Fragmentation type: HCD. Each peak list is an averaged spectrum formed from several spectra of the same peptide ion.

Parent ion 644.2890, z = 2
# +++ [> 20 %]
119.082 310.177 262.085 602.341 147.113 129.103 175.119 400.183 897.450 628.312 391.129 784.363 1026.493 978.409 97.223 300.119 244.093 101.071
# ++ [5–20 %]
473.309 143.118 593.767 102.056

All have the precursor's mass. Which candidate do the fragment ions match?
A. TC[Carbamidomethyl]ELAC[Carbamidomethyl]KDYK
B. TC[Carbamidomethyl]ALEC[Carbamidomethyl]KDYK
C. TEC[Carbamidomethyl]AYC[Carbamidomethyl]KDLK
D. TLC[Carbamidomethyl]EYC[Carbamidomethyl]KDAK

The peptide is TC[Carbamidomethyl]ELAC[Carbamidomethyl]KDYK (A). The number of matched b and y ions is 9 for A, 6 for B, 4 for C and 3 for D.

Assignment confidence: 99%
Marked peaks: 102.056 (imm E), 129.103 (y(1)-18), 147.113 (y(1)), 262.085 (b(2)), 310.177 (y(2)), 391.129 (b(3)), 593.767 (y(9)(2+)), 784.363 (y(6)), 897.450 (y(7)), 978.409 (b(8)), 1026.493 (y(8))